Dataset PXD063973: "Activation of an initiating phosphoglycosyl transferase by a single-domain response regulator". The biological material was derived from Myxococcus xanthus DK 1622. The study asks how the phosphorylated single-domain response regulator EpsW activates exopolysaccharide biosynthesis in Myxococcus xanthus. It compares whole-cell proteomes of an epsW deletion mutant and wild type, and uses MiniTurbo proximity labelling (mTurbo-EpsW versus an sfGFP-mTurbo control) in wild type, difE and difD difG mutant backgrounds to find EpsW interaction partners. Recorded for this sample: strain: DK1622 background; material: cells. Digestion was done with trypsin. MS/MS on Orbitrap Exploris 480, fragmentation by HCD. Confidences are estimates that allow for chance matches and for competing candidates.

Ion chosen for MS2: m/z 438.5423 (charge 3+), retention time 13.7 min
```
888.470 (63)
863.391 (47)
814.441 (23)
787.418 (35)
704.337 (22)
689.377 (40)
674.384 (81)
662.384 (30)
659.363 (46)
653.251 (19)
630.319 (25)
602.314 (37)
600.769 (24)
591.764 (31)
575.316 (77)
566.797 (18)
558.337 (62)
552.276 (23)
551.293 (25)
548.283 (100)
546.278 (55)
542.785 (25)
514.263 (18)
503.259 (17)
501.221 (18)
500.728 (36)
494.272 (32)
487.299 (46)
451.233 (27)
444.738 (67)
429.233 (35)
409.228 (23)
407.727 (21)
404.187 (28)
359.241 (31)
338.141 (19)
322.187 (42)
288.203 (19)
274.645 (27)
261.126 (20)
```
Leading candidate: LEAHAEDPEFR 99%
Mods: none | Precursor mass error: +0.2 ppm | Share of listed intensity explained: 23% | Bonds covered: 6 of 10 | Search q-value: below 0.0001 | From protein: Alpha-1,4 glucan phosphorylase (glgP, Q1D055) | Taxon: Myxococcus xanthus | Neutral mass: 1312.605 Da
Peak labels: 274.65 -> y4^2; 322.19 -> y2; 451.23 -> b4; 500.73 -> y8^2; 548.28 -> y4; 591.76 -> y10-H2O^2; 600.77 -> y10^2; 863.39 -> b8